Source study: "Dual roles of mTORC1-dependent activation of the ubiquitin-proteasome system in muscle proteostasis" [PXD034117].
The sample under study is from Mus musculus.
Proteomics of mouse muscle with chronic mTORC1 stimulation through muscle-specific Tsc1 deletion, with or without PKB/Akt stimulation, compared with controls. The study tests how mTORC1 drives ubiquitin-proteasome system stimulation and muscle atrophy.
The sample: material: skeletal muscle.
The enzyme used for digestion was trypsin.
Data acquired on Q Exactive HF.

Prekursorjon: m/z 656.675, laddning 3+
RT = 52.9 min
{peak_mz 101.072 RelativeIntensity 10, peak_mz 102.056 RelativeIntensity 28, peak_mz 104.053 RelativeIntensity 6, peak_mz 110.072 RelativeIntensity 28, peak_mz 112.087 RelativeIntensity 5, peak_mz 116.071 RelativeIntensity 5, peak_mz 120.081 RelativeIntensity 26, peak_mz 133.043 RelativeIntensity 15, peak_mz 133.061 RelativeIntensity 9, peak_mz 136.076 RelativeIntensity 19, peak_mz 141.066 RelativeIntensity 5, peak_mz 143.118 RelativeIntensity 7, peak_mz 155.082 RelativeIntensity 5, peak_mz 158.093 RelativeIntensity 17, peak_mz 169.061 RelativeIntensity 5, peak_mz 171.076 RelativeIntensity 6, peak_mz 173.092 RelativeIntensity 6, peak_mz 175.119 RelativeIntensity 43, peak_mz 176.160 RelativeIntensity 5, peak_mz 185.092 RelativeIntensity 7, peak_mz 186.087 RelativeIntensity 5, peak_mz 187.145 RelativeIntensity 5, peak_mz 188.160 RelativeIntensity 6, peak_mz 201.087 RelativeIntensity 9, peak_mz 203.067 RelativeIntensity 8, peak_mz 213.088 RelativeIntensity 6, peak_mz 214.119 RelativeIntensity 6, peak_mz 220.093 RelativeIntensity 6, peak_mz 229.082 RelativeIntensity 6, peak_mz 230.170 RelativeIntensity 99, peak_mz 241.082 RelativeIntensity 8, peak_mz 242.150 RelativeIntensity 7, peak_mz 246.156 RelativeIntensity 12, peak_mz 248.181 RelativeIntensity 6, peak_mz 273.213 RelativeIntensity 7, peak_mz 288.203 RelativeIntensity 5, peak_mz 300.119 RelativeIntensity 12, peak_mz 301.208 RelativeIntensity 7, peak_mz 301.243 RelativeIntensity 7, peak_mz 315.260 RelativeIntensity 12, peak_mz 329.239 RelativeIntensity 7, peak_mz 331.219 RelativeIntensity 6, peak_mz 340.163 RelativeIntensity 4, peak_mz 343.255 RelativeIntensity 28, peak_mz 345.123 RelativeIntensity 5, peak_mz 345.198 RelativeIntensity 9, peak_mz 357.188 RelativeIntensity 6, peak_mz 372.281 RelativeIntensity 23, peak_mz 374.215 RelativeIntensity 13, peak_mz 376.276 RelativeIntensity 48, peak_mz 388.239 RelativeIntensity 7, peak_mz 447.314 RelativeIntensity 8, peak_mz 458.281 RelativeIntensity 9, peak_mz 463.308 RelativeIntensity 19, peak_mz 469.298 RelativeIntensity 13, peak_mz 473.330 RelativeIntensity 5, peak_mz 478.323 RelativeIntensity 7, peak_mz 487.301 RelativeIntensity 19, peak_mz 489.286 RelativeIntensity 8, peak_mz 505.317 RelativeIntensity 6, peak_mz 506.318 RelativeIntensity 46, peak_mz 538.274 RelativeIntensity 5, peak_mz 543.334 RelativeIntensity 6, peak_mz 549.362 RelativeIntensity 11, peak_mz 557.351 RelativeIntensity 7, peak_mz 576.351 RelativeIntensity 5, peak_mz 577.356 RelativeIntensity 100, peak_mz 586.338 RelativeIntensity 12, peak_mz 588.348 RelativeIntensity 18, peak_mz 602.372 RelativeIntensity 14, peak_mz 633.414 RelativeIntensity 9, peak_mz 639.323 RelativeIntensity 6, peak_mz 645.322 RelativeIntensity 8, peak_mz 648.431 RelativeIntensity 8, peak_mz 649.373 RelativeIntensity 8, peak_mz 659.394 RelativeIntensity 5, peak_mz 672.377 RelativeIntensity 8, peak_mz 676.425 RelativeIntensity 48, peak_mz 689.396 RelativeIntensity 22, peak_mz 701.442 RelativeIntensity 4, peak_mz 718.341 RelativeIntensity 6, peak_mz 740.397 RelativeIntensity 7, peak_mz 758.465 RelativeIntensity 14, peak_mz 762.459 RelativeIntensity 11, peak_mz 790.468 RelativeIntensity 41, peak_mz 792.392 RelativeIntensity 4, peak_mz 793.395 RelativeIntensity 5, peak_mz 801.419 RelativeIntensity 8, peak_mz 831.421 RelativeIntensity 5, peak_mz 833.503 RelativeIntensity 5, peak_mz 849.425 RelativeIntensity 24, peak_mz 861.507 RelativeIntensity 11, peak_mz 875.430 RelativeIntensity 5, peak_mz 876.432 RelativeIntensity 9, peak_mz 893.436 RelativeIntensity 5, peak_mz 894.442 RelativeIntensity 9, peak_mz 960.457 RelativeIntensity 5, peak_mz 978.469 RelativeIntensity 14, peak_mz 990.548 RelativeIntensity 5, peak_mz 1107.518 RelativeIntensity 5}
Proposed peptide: [TMT6plex]-LYAVNAEEC[Carbamidomethyl]TTLQAR
Estimated confidence: confident
Runners-up: -
Mods: a TMT 6/10/11-plex tag on the N-terminus and carbamidomethylation on C9
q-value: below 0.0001
Protein match: Enoyl-CoA delta isomerase 2 (Eci2, Q9WUR2)
Residues: 357-371
Order not shown by the fragments: none
Ions assigned: 175.119 y1, 246.156 y2, 374.215 y3, 487.301 y4, 588.348 y5, 689.396 y6, 345.198 y6^2, 849.425 y7, 978.469 y8, 1107.518 y9, 343.255 b1, 506.318 b2, 577.356 b3, 676.425 b4, 790.468 b5, 861.507 b6, 990.548 b7, 158.093 y1-NH3, 357.188 y3-NH3, 831.421 y7-H2O, 960.457 y8-H2O, 315.260 a1, 478.323 a2, 549.362 a3, 648.431 a4, 173.092 int AE-CO, 186.087 int NA, 201.087 int AE, 214.119 int VN, 242.150 int LQ, 101.072 Q immonium, 102.056 E immonium, 112.087 R-NH3 immonium, 133.043 C(cam) immonium, 136.076 Y immonium, 230.170 intact tag